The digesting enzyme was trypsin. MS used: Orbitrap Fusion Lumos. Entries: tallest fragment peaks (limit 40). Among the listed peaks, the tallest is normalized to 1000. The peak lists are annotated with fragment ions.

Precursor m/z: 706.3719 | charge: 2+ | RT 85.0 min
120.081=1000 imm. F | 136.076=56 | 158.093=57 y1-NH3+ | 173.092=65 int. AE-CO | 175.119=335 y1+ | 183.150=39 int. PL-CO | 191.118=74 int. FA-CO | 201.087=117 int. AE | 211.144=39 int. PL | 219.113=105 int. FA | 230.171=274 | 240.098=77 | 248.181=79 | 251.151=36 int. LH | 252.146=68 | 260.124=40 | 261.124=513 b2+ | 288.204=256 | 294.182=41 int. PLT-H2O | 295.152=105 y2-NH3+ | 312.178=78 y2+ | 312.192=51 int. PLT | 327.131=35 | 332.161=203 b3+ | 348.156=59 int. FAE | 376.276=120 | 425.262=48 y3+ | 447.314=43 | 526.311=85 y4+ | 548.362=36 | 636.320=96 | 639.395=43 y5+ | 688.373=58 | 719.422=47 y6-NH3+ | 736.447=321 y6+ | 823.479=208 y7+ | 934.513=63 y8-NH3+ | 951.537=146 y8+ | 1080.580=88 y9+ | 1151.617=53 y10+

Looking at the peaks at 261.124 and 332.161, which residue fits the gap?
A difference of 71.037 is observed; it matches alanine (A), residue mass 71.037.

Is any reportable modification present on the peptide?
Yes, report acetylation on the N-terminus.

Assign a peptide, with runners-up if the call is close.
[Acetyl]-AFAEQSPLTLHR - 0.99

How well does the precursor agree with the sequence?
m/z calculated: 706.3701. Resulting error: +2.6 ppm.

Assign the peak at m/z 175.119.
m/z 175.119 represents y1+, namely the last residue (R), charge 1+.